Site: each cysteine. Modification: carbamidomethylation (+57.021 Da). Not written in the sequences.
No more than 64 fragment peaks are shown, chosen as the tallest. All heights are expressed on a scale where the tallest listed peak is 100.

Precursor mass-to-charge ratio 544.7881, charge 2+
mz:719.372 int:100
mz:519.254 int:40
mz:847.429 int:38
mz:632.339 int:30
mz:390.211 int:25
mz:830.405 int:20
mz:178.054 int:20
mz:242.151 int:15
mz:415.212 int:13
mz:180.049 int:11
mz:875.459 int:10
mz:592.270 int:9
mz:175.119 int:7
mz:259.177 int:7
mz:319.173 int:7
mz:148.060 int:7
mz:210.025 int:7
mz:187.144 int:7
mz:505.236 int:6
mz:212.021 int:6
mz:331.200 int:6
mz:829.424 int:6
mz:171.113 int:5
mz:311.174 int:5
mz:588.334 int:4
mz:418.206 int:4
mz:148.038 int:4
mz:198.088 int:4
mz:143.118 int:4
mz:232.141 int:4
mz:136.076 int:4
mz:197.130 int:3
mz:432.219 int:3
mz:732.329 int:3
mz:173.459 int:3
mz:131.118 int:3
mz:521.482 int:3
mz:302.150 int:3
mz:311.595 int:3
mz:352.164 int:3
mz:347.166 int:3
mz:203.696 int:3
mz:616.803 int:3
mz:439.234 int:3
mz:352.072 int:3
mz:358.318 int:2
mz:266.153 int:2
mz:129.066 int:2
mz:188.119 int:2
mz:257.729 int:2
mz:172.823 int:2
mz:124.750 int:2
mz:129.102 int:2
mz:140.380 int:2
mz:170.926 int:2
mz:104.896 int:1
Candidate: AGLQSLEASGR
Reliability: 99%
Modified residues: none
Elemental formula: C44H77N15O17
Monoisotopic mass: 1087.5622 Da
Mass error: -0.5 ppm
Intensity explained: 65%
Protein's organism: Homo sapiens
Order not shown by the fragments: A1-G2
Ion assignments: 719.37 [y7], 519.25 [y5], 847.43 [y8], 632.34 [y6], 390.21 [y4], 830.41 [y8-NH3], 242.15 [b3], 415.21 [y8-H2O++], 175.12 [y1], 319.17 [y3], 829.42 [y8-H2O], 171.11 [int. GL], 143.12 [int. GL-CO], 232.14 [y2], 302.15 [y3-NH3], 439.23 [b5-H2O], 129.07 [b2]

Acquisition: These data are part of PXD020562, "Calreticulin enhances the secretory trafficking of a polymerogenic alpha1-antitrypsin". Biological source: Homo sapiens. The sample: strain: Huh7.5; material: hepatoma cells; treatment: transfected with eYFP-ATZ; extract: GFP-Trap pull-down of eYFP-ATZ. Proteolysis: trypsin. Fragmentation by HCD.